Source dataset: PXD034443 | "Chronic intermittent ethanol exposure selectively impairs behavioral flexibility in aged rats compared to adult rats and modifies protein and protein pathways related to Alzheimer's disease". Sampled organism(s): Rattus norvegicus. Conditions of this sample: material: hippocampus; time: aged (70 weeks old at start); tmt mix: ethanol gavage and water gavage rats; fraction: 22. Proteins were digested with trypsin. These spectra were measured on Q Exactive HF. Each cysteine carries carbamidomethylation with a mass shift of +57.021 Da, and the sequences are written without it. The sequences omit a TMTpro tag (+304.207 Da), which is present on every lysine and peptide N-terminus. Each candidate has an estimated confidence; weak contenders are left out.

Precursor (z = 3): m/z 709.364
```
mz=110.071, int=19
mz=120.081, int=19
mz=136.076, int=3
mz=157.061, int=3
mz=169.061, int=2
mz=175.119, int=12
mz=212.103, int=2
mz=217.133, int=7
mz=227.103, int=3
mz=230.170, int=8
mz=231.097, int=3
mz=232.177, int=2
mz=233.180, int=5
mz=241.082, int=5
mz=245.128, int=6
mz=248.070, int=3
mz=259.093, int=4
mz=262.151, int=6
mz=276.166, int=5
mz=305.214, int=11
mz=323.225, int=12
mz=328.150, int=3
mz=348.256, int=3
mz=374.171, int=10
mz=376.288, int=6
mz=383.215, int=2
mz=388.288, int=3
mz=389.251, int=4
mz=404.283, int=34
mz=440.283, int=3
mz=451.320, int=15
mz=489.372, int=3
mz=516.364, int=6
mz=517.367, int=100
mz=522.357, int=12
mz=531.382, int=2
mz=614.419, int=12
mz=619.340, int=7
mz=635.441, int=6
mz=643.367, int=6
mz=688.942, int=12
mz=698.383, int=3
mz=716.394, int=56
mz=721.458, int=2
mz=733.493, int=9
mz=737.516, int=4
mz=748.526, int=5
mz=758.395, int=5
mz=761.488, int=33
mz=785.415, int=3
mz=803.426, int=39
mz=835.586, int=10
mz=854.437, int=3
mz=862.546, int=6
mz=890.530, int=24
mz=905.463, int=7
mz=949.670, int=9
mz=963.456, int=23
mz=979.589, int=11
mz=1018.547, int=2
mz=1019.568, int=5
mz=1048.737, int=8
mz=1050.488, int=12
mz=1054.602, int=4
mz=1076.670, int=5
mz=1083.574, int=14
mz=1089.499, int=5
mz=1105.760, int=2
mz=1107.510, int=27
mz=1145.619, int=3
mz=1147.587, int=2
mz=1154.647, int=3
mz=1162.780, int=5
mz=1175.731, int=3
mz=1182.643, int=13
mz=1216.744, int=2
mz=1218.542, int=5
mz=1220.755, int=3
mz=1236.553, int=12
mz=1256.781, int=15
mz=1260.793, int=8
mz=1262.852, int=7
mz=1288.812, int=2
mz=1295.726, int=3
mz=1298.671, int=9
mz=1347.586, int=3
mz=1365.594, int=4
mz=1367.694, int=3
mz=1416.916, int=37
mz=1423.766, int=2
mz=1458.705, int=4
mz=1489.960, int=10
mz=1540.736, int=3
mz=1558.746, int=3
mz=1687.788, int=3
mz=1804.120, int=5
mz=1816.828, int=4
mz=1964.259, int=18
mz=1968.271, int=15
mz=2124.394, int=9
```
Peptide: VLPFEEGSCSPETLTR
Probability: 99%
Also possible: nothing close
Theoretical neutral mass: 2125.0686 Da
Matched intensity: 55%
From protein: WD repeat-containing protein 81 (Wdr81, D4A929)
Protein's organism: Rattus norvegicus
Measured neutral mass: 2125.070 Da
Fragment assignments:
- imm. F, 120.081
- y1, 175.119
- internal PF-CO, 217.133
- internal PE, 227.103
- internal ET, 231.097
- internal EE-H2O, 241.082
- internal PF, 245.128
- internal SC, 248.070
- internal EE, 259.093
- y2, 276.166
- tag ion, 305.214
- internal PET, 328.150
- internal PFE, 374.171
- a1, 376.288
- y3, 389.251
- b1, 404.283
- a2, 489.372
- b2, 517.367
- b3, 614.419
- y5, 619.340
- y6-H2O, 698.383
- y6, 716.394
- a4, 733.493
- b4, 761.488
- y7-H2O, 785.415
- y7, 803.426
- b5, 890.530
- y8, 963.456
- b6, 1019.568
- y9, 1050.488
- y10-H2O, 1089.499
- y10, 1107.510
- b8-H2O, 1145.619
- y11-H2O, 1218.542
- y11, 1236.553
- y12-H2O, 1347.586
- y12, 1365.594